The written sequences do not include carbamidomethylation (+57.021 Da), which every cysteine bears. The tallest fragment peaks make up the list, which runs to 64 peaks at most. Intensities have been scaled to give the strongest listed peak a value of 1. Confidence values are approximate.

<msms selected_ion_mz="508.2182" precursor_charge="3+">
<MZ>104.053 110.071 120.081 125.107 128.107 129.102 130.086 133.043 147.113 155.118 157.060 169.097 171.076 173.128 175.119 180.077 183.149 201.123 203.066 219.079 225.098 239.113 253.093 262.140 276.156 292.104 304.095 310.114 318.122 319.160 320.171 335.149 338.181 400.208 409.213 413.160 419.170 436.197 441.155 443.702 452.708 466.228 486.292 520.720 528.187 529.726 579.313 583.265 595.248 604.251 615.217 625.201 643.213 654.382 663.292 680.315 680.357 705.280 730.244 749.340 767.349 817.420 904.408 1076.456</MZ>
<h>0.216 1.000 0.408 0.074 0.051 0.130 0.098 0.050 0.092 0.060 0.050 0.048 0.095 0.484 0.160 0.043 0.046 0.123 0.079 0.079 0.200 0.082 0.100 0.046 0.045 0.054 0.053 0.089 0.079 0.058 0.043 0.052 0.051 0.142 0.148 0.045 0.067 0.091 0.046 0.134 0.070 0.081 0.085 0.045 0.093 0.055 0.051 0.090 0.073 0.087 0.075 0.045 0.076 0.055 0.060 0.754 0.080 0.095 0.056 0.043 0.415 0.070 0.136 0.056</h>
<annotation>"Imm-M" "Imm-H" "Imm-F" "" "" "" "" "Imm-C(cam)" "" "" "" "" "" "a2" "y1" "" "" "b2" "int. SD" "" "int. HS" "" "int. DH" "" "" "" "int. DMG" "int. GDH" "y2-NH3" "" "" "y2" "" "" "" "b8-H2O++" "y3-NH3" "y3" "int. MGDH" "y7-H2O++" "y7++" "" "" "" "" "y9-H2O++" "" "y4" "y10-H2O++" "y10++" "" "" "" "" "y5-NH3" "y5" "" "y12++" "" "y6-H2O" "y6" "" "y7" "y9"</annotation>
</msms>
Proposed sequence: LSDMGDHSPFTCR
Certainty: very high
Modifications: only the fixed ones | Molecular formula: C62H95N19O22S2 | Error: -0.8 ppm | Share of listed intensity explained: 70% | Bonds covered: 11 of 12 | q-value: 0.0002 | Measured neutral mass: 1521.633 Da | Residues the ladder does not order: G5-D6

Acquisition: Organism: Rattus norvegicus. Scent marks, urine or clitoral gland extracts diluted in 25 mM ammonium bicarbonate, in-solution trypsin digestion; nanoLC C18 (50 cm) 3-40% acetonitrile gradient, Q Exactive or Q Exactive HF, DDA top-10 HCD, label-free quantification. Sample conditions: method: nanoLC-MS/MS, data-dependent acquisition, label-free. Enzyme used for proteolysis: trypsin.